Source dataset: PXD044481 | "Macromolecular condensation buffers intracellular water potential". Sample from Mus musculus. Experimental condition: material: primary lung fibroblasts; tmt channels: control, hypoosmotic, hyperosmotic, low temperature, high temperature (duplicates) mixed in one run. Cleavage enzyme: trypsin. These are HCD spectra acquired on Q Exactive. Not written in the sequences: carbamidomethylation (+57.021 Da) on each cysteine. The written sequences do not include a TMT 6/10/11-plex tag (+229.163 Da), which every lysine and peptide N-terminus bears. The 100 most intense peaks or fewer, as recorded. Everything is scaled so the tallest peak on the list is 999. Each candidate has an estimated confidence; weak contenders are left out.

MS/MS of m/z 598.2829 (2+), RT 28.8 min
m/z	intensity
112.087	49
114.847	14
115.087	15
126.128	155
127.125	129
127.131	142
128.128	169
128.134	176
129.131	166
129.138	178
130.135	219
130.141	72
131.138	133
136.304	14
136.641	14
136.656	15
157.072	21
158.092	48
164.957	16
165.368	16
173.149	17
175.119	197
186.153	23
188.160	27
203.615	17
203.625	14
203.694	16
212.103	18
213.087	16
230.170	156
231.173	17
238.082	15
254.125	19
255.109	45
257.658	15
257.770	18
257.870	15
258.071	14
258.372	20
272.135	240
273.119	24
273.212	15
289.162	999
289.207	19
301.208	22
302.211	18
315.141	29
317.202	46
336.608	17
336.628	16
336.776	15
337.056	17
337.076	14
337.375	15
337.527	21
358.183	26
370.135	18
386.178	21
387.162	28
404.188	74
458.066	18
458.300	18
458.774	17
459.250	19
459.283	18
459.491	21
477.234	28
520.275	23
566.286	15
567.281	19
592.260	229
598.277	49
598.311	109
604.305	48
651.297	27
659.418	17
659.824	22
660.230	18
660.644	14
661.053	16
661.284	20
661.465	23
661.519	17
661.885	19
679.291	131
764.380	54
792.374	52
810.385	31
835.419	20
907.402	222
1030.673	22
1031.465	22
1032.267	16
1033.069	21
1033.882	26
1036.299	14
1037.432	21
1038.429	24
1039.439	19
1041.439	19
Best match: SCDSLN[Deamidated]NR
Confidence in the match: firm, 99%
Other candidates: none
PTMs: deamidation on N6
Backbone bonds with an ion: 7 of 7
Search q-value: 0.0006
Order not fixed by the main ion series: none
Ions assigned:
| m/z | ion |
|---|---|
| 112.09 | imm. R-NH3 |
| 126.13 | reporter ion |
| 127.13 | reporter ion |
| 127.13 | reporter ion |
| 128.13 | reporter ion |
| 128.13 | reporter ion |
| 129.13 | reporter ion |
| 129.14 | reporter ion |
| 130.14 | reporter ion |
| 130.14 | reporter ion |
| 131.14 | reporter ion |
| 158.09 | y1-NH3+ |
| 175.12 | y1+ |
| 230.17 | whole tag |
| 231.17 | whole tag iso1 |
| 272.14 | y2-NH3+ |
| 289.16 | y2+ |
| 289.21 | a1+ |
| 317.20 | b1+ |
| 386.18 | y3-H2O+ |
| 387.16 | y3-NH3+ |
| 404.19 | y3+ |
| 477.23 | b2+ |
| 592.26 | b3+ |
| 604.31 | y5+ |
| 651.30 | a4+ |
| 661.28 | b4-H2O+ |
| 679.29 | b4+ |
| 764.38 | a5+ |
| 792.37 | b5+ |
| 907.40 | b6+ |